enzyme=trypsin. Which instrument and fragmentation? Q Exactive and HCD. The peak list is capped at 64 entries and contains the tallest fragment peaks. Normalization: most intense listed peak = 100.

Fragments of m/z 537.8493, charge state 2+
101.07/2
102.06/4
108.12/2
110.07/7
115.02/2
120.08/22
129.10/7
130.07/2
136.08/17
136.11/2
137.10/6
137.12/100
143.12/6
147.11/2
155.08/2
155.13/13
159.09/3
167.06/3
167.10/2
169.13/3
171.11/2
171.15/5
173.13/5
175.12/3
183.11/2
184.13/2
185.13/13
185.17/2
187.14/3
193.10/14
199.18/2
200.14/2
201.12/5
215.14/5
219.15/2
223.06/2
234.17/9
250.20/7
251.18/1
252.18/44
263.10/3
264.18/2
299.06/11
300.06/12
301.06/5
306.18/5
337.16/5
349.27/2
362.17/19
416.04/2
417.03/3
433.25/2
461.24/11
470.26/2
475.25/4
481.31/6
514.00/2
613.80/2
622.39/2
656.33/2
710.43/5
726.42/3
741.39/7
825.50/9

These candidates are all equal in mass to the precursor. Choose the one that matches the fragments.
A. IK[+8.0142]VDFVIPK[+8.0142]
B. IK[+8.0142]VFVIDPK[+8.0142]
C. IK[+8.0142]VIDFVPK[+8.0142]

IK[+8.0142]VDFVIPK[+8.0142], labeled A. A count of matched b and y ions gives 9 for A, 7 for B and 7 for C.

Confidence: confident
Matched peaks:
immonium F 120.08
y1-H2O 137.12
y1 155.13
y2-H2O 234.17
b2 250.20
y2 252.18
b5^2 306.18
b3 349.27
int(VDF) 362.17
int(VDFV) 461.24
int(DFVI) 475.25
y8^2 481.31
b6 710.43
y6 726.42
y7 825.50